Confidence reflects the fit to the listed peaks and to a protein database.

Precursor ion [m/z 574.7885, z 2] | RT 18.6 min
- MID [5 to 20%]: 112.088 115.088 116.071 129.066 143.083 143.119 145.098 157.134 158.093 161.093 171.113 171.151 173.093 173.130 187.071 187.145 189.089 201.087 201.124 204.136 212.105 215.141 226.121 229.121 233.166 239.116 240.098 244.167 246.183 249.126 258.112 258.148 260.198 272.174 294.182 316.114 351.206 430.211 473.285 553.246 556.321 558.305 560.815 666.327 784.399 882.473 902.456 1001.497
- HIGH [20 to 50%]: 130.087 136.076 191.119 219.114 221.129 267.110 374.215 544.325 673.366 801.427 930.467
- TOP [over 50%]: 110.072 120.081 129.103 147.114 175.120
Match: FAEQEAVAQR
Reliability: 99%
Also possible: none
Calculated mass: 1147.5622 Da; Precursor error: +0.2 ppm; Matched intensity: 36%; Backbone bonds with an ion: 8 of 9
Assigned peaks: 112.088 -> imm R-NH3 | 120.081 -> imm F | 158.093 -> y1-NH3 | 175.120 -> y1 | 191.119 -> a2 | 219.114 -> b2 | 374.215 -> y3 | 473.285 -> y4 | 544.325 -> y5 | 673.366 -> y6 | 784.399 -> y7-NH3 | 801.427 -> y7 | 930.467 -> y8 | 1001.497 -> y9

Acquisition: Digestion protease: trypsin. Fragmentation by HCD.